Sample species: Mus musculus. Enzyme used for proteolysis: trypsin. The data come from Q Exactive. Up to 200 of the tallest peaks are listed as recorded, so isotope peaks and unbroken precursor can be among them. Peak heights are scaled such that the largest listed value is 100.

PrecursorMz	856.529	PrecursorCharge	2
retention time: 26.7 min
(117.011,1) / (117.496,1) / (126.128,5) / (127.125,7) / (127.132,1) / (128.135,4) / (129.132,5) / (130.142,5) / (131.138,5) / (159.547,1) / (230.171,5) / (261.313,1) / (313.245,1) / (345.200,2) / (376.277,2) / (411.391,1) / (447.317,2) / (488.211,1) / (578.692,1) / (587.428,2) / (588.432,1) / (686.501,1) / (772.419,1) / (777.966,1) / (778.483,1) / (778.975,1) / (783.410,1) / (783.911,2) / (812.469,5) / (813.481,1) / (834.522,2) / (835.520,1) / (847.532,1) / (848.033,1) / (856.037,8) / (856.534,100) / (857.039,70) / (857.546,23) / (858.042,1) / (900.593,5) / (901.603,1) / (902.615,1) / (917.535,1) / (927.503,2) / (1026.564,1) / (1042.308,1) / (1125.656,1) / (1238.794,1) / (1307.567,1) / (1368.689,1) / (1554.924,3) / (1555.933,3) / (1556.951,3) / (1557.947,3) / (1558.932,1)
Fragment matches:
856.534	precursor++
857.039	precursor++ isotope
857.546	precursor++ 2nd isotope
127.125	tag reporter
131.138	tag reporter
129.132	tag reporter
130.142	tag reporter
812.469	y5
230.171	cleaved tag
126.128	tag reporter
900.593	b4
128.135	tag reporter
376.277	y1
447.317	y2
587.428	b1
927.503	y6
1026.564	y7
847.532	precursor-H2O++
588.432	b1 isotope
901.603	b4 isotope
858.042	precursor++ 3rd isotope
1125.656	y8
686.501	b2
848.033	precursor-H2O++ isotope
127.132	tag reporter
Proposed sequence: (+229.16)-K(+229.16)VVDYTTAK(+229.16)
Confidence in the match: confident, 99%
PTMs: a TMT 6/10/11-plex tag on the N-terminus, a TMT 6/10/11-plex tag on K1 and a TMT 6/10/11-plex tag on K9 | Protein: Ras-related protein Rab-1A (Rab1a, P62821) | Residues: 132-140 | Precursor neutral mass: 1711.043 Da | Residues the ladder does not order: Y5-T7